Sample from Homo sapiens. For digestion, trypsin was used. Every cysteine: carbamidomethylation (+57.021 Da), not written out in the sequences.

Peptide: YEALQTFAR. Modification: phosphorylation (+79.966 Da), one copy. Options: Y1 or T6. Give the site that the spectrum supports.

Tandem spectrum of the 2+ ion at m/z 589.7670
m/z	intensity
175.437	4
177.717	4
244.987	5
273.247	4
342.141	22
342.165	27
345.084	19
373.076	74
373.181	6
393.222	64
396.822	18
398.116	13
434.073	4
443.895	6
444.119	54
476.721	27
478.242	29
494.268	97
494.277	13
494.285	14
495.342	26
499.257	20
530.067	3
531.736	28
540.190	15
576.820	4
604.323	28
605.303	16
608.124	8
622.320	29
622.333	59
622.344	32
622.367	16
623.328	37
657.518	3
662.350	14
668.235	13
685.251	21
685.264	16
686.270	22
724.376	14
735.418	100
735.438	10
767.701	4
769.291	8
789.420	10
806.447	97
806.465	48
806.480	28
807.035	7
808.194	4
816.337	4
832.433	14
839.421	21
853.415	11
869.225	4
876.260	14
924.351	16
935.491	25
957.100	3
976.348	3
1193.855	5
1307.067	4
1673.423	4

y4 at 494.268, y6 at 735.418 and y7 at 806.447 will fit Y1 but will not fit T6. The modification is on Y1: Y(+79.97)EALQTFAR.

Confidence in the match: 99%
Ions assigned:
y3	393.222
y4	494.268
y5	622.333
y6	735.418
y7	806.447
y8	935.491
b2	373.076
b3	444.119
b5	685.264
y5-H2O	604.323
y5-NH3	605.303
y7-NH3	789.420
b5-NH3	668.235
b6-NH3	769.291
a2	345.084